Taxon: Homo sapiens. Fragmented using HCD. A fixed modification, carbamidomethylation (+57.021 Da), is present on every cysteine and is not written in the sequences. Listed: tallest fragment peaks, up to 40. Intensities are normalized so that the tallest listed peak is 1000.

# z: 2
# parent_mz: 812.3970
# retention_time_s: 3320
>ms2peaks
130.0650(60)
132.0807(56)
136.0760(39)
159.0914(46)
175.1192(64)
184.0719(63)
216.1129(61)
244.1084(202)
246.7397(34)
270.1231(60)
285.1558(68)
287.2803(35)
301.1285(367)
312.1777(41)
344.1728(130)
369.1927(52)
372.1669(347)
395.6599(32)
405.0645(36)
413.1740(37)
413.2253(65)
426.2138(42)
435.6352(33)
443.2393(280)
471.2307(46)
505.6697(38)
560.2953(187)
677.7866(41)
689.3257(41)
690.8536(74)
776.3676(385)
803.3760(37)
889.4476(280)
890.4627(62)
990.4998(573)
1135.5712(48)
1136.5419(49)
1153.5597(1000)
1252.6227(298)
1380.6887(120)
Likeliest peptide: GWGAVYTLSEFTHR
Match probability: 99%
Next best: -
Theoretical neutral mass: 1622.7841 Da | Bond coverage: 12 of 13 | Neutral mass: 1622.779 Da | Order taken from the database: G1-W2
Ion assignments: [(136.0760, "immonium Y"), (159.0914, "immonium W"), (175.1192, "y1"), (216.1129, "a2"), (244.1084, "b2"), (301.1285, "b3"), (312.1777, "y2"), (344.1728, "a4"), (372.1669, "b4"), (413.2253, "y3"), (443.2393, "a5"), (471.2307, "b5"), (560.2953, "y4"), (689.3257, "y5"), (690.8536, "y12++"), (776.3676, "y6"), (889.4476, "y7"), (990.4998, "y8"), (1136.5419, "y9-NH3"), (1153.5597, "y9"), (1252.6227, "y10"), (1380.6887, "y12")]